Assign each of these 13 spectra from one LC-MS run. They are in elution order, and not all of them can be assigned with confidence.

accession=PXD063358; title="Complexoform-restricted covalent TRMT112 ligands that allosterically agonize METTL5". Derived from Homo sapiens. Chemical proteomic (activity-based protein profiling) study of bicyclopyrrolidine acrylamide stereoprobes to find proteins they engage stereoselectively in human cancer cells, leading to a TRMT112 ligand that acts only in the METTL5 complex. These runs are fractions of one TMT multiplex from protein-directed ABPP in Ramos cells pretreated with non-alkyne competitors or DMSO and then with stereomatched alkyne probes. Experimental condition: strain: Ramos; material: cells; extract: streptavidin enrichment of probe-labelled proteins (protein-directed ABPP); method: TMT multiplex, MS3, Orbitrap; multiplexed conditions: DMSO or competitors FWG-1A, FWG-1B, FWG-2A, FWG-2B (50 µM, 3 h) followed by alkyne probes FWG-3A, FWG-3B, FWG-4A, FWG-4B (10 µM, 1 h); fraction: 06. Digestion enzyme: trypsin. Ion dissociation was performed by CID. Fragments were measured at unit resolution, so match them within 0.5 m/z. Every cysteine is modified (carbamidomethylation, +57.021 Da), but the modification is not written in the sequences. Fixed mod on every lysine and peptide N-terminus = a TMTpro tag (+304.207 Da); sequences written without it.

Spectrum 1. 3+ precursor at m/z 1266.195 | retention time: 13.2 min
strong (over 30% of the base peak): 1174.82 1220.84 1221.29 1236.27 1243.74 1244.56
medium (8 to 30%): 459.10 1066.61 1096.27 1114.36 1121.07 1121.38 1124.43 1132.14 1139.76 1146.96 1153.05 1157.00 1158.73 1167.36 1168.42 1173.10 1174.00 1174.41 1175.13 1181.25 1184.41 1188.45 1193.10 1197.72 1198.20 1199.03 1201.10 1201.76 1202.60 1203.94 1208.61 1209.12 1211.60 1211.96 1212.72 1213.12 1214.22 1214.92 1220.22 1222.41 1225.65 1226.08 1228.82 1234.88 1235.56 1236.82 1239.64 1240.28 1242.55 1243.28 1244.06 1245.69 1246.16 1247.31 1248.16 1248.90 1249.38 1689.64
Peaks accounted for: none made
Suggested sequence: none found

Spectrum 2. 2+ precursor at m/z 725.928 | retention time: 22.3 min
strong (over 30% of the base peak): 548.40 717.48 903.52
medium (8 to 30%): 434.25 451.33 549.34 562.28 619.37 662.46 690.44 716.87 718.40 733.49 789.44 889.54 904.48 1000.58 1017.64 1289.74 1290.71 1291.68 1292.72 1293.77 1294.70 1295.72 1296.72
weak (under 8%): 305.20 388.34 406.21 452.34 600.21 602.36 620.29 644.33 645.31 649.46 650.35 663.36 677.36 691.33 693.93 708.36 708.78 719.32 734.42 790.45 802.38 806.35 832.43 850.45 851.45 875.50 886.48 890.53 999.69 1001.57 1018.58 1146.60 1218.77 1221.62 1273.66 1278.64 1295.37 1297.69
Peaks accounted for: 451.33: y1, 548.40: y2, 645.31: y3, 1017.64: y6, 434.25: b1, 650.35: b3, 806.35: b4, 903.52: b5, 1000.58: b6, 999.69: y6-18, 789.44: b4-17, 886.48: b5-17, 406.21: a1, 875.50: a5, 716.87: prec-18(2+), 452.34: y1 iso1, 549.34: y2 iso1, 790.45: b4-17 iso1, 904.48: b5 iso1, 1001.57: b6 iso1, 1018.58: y6 iso1
Suggested sequence: EESRPPK
Match confidence: toss-up
Alternatives: EAQAGAAPK (long shot)
More than one sequence is compatible with the scan.

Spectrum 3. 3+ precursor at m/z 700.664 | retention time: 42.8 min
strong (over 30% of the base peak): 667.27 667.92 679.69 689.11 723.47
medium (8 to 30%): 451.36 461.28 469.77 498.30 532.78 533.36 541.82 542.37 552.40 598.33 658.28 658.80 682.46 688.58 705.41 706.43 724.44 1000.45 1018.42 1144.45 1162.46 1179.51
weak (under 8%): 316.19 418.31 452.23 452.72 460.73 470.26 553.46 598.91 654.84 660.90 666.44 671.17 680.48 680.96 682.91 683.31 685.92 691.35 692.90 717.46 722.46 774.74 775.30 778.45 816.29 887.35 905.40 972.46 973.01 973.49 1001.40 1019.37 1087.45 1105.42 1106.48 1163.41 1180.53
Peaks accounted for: none made
Suggested sequence: unidentified

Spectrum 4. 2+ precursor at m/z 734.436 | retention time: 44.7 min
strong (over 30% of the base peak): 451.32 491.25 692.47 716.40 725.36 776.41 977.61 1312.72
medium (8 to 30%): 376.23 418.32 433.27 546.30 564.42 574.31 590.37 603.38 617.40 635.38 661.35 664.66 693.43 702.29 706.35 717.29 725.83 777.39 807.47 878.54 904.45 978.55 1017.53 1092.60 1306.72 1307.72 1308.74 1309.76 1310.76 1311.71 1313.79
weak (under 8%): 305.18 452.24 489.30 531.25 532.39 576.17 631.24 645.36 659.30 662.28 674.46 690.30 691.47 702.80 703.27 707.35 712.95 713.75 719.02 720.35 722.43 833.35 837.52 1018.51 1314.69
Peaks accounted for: 451.32: y1, 564.42: y2, 692.47: y3, 807.47: y4, 661.35: b3, 776.41: b4, 904.45: b5, 1017.53: b6, 433.27: y1-18, 546.30: y2-18, 674.46: y3-18, 531.25: b2-17, 725.36: prec-18(2+), 452.24: y1 iso1, 662.28: b3 iso1, 693.43: y3 iso1, 777.39: b4 iso1, 1018.51: b6 iso1
Suggested sequence: ENLDQLK
Match confidence: long shot
Alternatives: QEVDQLK (long shot)
More than one sequence is compatible with the scan.

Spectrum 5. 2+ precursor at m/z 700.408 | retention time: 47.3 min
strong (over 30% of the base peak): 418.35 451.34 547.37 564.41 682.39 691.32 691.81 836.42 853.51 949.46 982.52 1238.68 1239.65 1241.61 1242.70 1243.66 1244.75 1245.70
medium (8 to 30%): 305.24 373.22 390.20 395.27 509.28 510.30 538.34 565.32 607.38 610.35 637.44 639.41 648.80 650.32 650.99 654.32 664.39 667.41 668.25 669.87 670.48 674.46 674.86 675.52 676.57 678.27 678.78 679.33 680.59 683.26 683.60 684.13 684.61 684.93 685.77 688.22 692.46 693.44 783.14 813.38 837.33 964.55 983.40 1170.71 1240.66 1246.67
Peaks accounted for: 451.34: y1, 853.51: y5, 982.52: y6, 418.35: b1, 547.37: b2, 678.27: b3, 949.46: b6, 964.55: y6-18, 650.32: a3, 691.81: prec-18(2+), 983.40: y6 iso1
Suggested sequence: IEMAAEK
Match confidence: long shot
Alternatives: -

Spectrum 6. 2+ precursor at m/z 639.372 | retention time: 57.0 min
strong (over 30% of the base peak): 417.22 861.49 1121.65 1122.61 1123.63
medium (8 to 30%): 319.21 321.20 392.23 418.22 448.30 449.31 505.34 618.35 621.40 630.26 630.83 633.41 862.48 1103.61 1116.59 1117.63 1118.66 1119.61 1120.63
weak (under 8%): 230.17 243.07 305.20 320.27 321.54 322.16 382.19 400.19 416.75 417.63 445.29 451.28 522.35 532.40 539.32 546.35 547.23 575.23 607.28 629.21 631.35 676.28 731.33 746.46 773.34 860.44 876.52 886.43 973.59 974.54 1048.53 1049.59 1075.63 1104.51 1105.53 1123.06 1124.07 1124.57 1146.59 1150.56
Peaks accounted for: 417.22: y3, 532.40: y4, 773.34: y6, 886.43: y7, 392.23: b1, 505.34: b2, 633.41: b3, 746.46: b4, 861.49: b5, 974.54: b6, 1103.61: b7, 400.19: y3-17, 1075.63: a7, 630.26: prec-18(2+), 862.48: b5 iso1, 1104.51: b7 iso1
Suggested sequence: SIQLDLER
Match confidence: very likely
Alternatives: -

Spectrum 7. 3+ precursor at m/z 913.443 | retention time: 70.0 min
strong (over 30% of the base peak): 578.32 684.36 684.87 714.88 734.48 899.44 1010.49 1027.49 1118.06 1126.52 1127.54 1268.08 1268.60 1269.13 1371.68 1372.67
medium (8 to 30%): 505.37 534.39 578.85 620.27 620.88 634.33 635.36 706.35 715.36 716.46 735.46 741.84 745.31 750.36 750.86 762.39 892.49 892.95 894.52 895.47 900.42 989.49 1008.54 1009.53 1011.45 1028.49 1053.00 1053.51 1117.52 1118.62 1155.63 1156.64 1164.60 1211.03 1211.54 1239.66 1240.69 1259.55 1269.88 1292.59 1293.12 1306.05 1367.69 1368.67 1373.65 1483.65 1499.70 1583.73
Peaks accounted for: none made
Suggested sequence: unidentified

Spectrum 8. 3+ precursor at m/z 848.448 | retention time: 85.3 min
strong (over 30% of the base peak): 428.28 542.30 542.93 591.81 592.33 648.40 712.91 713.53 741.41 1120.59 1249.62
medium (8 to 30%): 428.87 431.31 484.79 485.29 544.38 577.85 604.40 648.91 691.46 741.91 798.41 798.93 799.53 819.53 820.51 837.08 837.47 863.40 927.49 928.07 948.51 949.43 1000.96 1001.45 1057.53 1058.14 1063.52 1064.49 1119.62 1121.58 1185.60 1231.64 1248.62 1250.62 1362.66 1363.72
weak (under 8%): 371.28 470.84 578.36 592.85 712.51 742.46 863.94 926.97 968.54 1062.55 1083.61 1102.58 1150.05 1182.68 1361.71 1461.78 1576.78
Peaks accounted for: none made
Suggested sequence: not identified

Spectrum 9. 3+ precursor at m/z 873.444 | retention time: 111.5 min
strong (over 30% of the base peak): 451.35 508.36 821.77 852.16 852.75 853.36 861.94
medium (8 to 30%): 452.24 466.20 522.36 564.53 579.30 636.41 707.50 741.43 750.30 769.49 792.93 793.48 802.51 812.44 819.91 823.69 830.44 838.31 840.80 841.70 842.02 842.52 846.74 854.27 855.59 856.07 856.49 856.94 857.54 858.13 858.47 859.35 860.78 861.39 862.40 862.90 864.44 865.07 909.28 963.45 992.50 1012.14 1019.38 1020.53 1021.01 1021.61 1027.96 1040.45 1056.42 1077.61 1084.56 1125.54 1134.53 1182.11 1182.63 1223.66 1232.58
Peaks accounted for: none made
Suggested sequence: not identified

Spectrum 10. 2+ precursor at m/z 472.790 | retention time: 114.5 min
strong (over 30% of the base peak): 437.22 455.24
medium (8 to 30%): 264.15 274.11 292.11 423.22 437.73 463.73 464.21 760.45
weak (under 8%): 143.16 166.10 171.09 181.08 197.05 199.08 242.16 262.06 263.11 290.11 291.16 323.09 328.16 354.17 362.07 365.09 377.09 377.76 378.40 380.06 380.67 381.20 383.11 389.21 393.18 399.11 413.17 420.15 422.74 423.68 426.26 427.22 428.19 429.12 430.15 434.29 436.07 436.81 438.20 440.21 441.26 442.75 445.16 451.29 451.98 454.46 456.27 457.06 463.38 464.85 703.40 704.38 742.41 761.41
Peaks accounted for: none made
Suggested sequence: none found

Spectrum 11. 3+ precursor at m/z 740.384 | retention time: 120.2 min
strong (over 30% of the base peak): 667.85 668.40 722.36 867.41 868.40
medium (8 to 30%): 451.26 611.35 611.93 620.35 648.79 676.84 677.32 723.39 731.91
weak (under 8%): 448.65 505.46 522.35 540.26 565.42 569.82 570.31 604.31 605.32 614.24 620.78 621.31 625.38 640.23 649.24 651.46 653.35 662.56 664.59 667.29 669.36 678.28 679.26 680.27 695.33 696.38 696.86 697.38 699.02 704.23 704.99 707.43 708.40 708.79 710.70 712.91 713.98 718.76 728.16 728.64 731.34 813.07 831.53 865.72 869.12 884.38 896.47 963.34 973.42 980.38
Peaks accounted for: 540.26: y4, 867.41: y7, 980.38: y8, 896.47: b5, 620.35: b8(2+), 677.32: b9(2+), 611.35: b8-18(2+), 667.85: b9-18(2+), 868.40: y7 iso1
Suggested sequence: DSYLILETLPTEYDSR
Match confidence: likely
Alternatives: -

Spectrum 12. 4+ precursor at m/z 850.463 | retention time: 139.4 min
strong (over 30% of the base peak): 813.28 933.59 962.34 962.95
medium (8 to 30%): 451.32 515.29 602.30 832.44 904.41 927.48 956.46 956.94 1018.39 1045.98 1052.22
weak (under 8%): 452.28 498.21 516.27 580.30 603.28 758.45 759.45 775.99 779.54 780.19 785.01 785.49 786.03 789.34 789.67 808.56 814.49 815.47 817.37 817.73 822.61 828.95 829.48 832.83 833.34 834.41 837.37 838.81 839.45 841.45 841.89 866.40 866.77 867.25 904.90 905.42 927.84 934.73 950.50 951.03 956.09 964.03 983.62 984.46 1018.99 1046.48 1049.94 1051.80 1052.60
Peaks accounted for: none made
Suggested sequence: no reliable match

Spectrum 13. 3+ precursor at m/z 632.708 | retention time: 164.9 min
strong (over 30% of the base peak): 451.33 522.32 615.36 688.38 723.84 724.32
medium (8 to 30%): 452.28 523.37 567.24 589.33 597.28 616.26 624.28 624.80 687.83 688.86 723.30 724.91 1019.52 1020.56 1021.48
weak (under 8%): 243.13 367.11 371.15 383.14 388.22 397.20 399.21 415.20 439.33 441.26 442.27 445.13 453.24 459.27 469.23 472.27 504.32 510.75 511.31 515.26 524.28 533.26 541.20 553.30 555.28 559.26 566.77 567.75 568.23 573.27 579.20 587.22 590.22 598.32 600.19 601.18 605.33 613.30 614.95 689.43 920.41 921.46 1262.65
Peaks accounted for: none made
Suggested sequence: not identified